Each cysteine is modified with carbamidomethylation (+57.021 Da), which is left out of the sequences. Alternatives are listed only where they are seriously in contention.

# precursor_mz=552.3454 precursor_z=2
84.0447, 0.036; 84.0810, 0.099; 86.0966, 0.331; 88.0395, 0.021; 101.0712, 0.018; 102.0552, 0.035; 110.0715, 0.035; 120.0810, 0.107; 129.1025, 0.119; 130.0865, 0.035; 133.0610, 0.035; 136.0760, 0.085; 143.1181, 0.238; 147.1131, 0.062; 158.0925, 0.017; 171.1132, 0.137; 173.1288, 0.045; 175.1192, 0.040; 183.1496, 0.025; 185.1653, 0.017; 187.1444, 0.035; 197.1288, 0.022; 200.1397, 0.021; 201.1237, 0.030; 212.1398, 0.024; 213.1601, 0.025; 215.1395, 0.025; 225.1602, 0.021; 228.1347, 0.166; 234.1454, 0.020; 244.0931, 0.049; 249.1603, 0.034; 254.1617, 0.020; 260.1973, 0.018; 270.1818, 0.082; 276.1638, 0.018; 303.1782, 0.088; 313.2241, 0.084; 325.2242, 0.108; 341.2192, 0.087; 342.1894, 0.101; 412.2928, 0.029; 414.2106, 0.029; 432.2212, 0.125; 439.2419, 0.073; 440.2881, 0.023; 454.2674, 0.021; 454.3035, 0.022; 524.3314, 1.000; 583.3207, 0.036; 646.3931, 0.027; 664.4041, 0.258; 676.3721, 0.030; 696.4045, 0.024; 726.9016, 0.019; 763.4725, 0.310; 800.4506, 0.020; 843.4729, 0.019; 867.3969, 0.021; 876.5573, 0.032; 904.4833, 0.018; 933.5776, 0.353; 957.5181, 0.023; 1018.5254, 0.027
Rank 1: [Acetyl]-KVALLN[Deamidated]FKK
Certainty: 0.99
Alternatives: n/a
PTMs: acetylation on the N-terminus and deamidation on N6
Elemental formula: C53H90N12O13
Calculated mass: 1102.6750 Da
Precursor mass error: +1.1 ppm
Matched intensity: 45%
Backbone bonds with an ion: 5 of 8
What each peak is: y1 = 147.11; y6 = 763.47; y8 = 933.58; b1 = 171.11; b2 = 270.18; b3 = 341.22; b4 = 454.30; y1-H2O = 129.10; y1-NH3 = 130.09; b6-H2O = 664.40; a1 = 143.12; a3 = 313.22; immonium K-NH3 = 84.08; immonium L/I = 86.10; immonium F = 120.08

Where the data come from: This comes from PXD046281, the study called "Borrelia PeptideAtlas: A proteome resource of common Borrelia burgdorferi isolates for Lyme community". Sample source (organism): Borreliella burgdorferi. Experimental condition: run type: fraction series; strain: B31-5A4; extract: total proteome, high pH reversed-phase fractionation; fraction: fraction 8.